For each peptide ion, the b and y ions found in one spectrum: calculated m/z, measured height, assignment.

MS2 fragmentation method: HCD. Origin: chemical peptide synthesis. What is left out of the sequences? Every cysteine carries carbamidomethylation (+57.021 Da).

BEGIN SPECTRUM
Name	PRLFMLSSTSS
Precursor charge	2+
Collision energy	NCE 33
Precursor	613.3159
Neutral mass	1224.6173
106.050[0.31] y1
193.082[1.00] y2
254.161[0.14] b2
294.130[0.13] y3
323.181[0.13] b5++
379.723[0.21] b6++
381.162[0.05] y4
423.239[0.31] b7++
466.755[0.04] b8++
514.314[0.25] b4
645.354[0.86] b5
758.438[0.98] b6
845.470[0.60] b7
932.502[0.44] b8
1033.550[0.29] b9
1120.582[0.05] b10
END SPECTRUM

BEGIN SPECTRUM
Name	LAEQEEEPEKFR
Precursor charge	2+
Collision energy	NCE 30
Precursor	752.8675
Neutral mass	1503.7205
175.119[0.12] y1
185.128[0.40] b2
314.171[0.17] b3
322.187[0.16] y2
403.214[0.01] y6++
442.230[0.11] b4
450.282[0.15] y3
467.735[0.02] y7++
532.256[0.04] y8++
571.272[0.11] b5
579.325[0.03] y4
596.286[0.28] y9++
660.807[0.66] y10++
665.812[0.01] b11++
676.378[1.00] y5
696.326[0.58] y11++
700.315[0.07] b6
805.420[0.42] y6
829.357[0.09] b7
934.463[0.61] y7
1055.453[0.01] b9
1063.505[0.63] y8
1191.564[0.25] y9
1320.607[0.16] y10
1330.616[0.03] b11
1391.644[0.04] y11
END SPECTRUM

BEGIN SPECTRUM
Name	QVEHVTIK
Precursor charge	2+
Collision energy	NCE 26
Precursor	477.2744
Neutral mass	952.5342
147.113[0.78] y1
228.134[0.17] b2
260.197[0.23] y2
299.190[0.22] y5++
357.177[0.03] b3
361.245[0.35] y3
363.711[0.08] y6++
413.245[0.13] y7++
460.313[0.30] y4
494.236[0.02] b4
593.304[0.04] b5
597.372[0.37] y5
694.352[0.07] b6
726.414[1.00] y6
807.436[0.04] b7
825.483[0.18] y7
END SPECTRUM